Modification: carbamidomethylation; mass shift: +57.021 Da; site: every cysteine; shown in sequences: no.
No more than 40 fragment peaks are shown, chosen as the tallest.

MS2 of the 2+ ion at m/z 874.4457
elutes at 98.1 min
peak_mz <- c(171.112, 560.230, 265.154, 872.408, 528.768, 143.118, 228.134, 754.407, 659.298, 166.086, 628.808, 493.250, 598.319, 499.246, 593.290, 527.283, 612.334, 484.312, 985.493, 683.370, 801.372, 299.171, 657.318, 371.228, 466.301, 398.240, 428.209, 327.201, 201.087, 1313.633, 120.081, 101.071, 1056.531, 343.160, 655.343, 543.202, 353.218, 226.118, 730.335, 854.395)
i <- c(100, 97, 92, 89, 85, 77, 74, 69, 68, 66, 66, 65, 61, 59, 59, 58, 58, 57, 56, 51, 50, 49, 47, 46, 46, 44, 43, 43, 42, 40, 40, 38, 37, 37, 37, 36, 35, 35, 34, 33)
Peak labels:
m/z 101.071: immonium Q
m/z 120.081: immonium F
m/z 166.086: y1
m/z 228.134: int AGV
m/z 265.154: y2
m/z 299.171: int AGVA
m/z 327.201: int AAAL
m/z 343.160: int NEV
m/z 543.202: b5-NH3
m/z 560.230: b5
m/z 659.298: b6
m/z 730.335: b7
m/z 801.372: b8
m/z 854.395: b9-H2O
m/z 872.408: b9
m/z 985.493: b10
m/z 1056.531: b11
m/z 1313.633: b14
Proposed sequence: STQNEVAAALAEAGVAVF - 0.99
Modified residues: none
Theoretical neutral mass: 1746.8788 Da
Precursor mass error: -1.1 ppm
Organism: Homo sapiens
Residues the ladder does not order: S1-E5, E12-G14, V15-A16

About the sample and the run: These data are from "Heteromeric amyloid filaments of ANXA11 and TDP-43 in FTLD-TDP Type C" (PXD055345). The biological material was derived from Homo sapiens. Protease for the digest: chymotrypsin. Fragment spectra were generated by HCD and measured on Q Exactive Plus.